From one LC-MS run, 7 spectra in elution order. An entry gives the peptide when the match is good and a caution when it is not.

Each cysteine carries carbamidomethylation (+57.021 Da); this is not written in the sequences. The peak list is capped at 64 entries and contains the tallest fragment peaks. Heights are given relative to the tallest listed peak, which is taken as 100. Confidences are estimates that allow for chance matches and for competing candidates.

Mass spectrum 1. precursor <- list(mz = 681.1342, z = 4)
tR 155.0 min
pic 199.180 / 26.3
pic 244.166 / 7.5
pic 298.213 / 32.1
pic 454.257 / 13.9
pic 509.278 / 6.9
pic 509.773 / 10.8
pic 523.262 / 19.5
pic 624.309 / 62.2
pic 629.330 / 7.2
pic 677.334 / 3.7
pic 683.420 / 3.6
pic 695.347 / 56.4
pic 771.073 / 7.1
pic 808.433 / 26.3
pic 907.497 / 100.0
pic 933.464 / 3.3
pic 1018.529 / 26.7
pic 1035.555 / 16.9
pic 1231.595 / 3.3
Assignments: 298.213 [b3] | 454.257 [y8 2+] | 509.278 [y9-H2O 2+] | 509.773 [y9-NH3 2+] | 808.433 [y23 3+] | 907.497 [y8] | 1018.529 [y9-NH3] | 1035.555 [y9]
Proposed peptide: ALIIGGQTFGKGTVQTIQPLNHGELK selected as M+1
Estimated probability: 0.60

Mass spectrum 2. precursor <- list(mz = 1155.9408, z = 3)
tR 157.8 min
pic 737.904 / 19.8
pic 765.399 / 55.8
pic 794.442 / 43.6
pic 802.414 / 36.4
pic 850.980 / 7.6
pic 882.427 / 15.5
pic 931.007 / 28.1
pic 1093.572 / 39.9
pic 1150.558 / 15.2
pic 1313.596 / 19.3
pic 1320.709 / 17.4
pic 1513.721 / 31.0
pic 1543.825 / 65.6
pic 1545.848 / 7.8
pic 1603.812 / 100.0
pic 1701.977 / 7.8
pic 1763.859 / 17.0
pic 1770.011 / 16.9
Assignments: 737.904 [b15 2+] | 765.399 [y7] | 794.442 [b16 2+] | 802.414 [y16 2+] | 850.980 [b17 2+] | 882.427 [y17 2+] | 931.007 [b18 2+] | 1093.572 [y10] | 1320.709 [y13] | 1603.812 [y16] | 1763.859 [y17]
Proposed peptide: ALKPGARPLDETPGAILCPADGAVSQLGPIEHGR selected as M+2
Estimated probability: 0.60

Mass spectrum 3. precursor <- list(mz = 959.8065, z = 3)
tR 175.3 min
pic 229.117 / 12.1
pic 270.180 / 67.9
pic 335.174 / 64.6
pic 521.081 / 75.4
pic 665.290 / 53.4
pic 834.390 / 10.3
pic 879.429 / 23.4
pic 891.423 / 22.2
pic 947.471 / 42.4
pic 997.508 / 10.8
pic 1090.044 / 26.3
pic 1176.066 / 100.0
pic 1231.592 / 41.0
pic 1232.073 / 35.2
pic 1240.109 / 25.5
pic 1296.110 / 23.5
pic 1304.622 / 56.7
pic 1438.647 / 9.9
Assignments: 229.117 [int. VE] | 270.180 [b3] | 335.174 [y3] | 665.290 [y7] | 834.390 [y16 2+] | 879.429 [y9] | 947.471 [y18 2+] | 1090.044 [y20 2+] | 1176.066 [y22 2+] | 1231.592 [y23-NH3 2+] | 1240.109 [y23 2+] | 1296.110 [y24-NH3 2+] | 1304.622 [y24 2+] | 1438.647 [y14]
Proposed peptide: GLVEQGDWVILTKGDSYHTIGGTN[+0.9840]GMK
Estimated probability: 0.90
Modifications: deamidation on N24; Theoretical neutral mass: 2876.4015 Da; From protein: Pyruvate kinase (pykA, Q88N54); Protein's organism: Pseudomonas putida

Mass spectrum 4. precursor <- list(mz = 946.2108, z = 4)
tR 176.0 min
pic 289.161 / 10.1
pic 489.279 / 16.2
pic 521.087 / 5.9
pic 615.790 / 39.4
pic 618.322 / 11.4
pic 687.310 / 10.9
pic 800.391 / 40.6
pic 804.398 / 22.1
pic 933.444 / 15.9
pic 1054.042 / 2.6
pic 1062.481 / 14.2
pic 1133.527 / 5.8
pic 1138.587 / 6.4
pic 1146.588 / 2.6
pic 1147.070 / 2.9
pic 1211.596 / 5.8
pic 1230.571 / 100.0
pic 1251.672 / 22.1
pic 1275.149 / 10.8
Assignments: 289.161 [y2] | 489.279 [y4] | 615.790 [y10 2+] | 618.322 [y5] | 687.310 [b6] | 800.391 [b7] | 804.398 [y6] | 933.444 [y7] | 1062.481 [y8] | 1133.527 [y9] | 1138.587 [b10] | 1146.588 [b21 2+] | 1230.571 [y10] | 1251.672 [b11]
Proposed peptide: YSDHIALPIQLPKEQAATEGEEQPAEEWETVNR selected as M+3
Estimated probability: 0.80
Also possible: YSDHIALPIQLPKEQ[+0.9840]AATEGEEQPAEEWETVNR selected as M+2 (0.05)
The extra dalton could be deamidation or an isotope peak.
From protein: Chaperone protein HtpG (htpG, Q88FB9); Protein's organism: Pseudomonas putida

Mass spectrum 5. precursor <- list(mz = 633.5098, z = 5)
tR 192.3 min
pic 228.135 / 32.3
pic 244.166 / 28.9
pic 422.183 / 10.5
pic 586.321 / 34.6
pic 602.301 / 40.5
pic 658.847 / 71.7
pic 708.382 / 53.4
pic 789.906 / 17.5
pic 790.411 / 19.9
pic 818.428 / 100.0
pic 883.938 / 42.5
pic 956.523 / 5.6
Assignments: 228.135 [b2] | 586.321 [y6] | 602.301 [y11 2+] | 658.847 [y12 2+] | 708.382 [y13 2+] | 789.906 [y14 2+] | 790.411 [y14 2+ 13C] | 818.428 [y15 2+] | 883.938 [y16 2+] | 956.523 [y9-NH3]
Proposed peptide: NLSFELKDESTMMGYVLDDKMKPEAAAK selected as M+2
Estimated probability: 0.90
Modifications: none; Theoretical neutral mass: 3160.5131 Da; From protein: Choline / betaine / carnitine ABC transporter-substrate binding protein (cbcX, Q88R38); Protein's organism: Pseudomonas putida

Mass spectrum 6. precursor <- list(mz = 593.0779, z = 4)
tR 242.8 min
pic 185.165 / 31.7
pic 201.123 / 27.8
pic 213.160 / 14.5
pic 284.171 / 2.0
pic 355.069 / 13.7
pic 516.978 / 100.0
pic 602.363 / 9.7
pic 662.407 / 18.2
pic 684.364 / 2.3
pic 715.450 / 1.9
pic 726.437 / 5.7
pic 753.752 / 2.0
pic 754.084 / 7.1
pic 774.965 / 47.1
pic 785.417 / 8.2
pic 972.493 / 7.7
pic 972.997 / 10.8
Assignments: 185.165 [a2] | 213.160 [b2] | 284.171 [y2] | 684.364 [y6] | 785.417 [y7] | 972.493 [y17 2+] | 972.997 [y17 2+ 13C]
Proposed peptide: VLLVDDDVRNIFALTSALEHK selected as M+1
Estimated probability: 0.90
Modifications: none; Theoretical neutral mass: 2367.2798 Da; From protein: histidine kinase (PP_3761, Q88GG3); Protein's organism: Pseudomonas putida

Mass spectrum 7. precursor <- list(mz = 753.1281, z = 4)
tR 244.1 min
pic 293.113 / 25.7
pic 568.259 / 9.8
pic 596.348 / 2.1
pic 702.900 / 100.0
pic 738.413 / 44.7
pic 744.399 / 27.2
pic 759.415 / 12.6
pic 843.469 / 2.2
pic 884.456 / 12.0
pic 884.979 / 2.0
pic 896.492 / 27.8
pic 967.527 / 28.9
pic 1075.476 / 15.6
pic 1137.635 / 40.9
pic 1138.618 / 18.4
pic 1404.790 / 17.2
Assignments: 293.113 [int. YE] | 568.259 [b5-NH3] | 596.348 [y5] | 702.900 [y14 2+] | 738.413 [y15 2+] | 896.492 [y8] | 967.527 [y9] | 1075.476 [b9-H2O] | 1137.635 [y11] | 1404.790 [y14]
Proposed peptide: QLIDDMFETM[+15.9949]YEAPGIGLAATQVNVHK selected as M+2
Estimated probability: 0.55
Also possible: QLIDDM[+15.9949]FETMYEAPGIGLAATQVNVHK selected as M+2 (0.35)
Localization is not certain.
From protein: Peptide deformylase 1 (def1, Q88RR1); Protein's organism: Pseudomonas putida

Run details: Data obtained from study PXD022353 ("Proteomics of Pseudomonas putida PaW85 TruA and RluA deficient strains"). The sample analysed here came from Pseudomonas putida KT2440. Conditions of this sample: strain: PaW85 (KT2440 isogenic); material: whole cells; genotype: truA deletion; medium: M9 glucose + casamino acids; time: mid-log phase. Proteolysis: trypsin. The instrument used was LTQ Orbitrap XL.